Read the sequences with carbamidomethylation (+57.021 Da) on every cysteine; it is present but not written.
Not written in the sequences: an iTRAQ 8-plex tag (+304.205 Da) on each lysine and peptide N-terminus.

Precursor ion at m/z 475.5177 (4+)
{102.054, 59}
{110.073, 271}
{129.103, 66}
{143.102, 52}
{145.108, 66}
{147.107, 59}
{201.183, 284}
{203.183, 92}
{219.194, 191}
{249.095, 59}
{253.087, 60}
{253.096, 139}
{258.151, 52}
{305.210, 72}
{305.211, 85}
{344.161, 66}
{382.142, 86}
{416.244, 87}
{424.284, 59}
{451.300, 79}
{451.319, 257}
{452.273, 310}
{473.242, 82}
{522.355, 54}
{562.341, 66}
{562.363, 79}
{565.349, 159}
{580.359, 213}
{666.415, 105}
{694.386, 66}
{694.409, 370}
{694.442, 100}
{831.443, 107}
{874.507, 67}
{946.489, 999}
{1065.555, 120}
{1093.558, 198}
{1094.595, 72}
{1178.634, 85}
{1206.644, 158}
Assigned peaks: 451.319 y1 +K; 580.359 y2 +E; 452.273 b1 +F; 694.409 b3 +LE; 416.244 b4^2 +H; 946.489 b5 +D; 1093.558 b6 +F; 1206.644 b7 +L; 562.341 y2-H2O; 424.284 a1; 666.415 a3; 102.054 immonium E; 110.073 immonium H; 305.211 intact tag
Sequence: FLEHDFLLEK
Match confidence: 0.80
Not ruled out: FIEHDFLLEK [0.20]
Mass alone cannot separate the I and L versions.
Precursor neutral mass: 1898.042 Da

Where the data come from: Derived from Arachis hypogaea. The proteins had been digested by trypsin. Which instrument? TripleTOF 5600.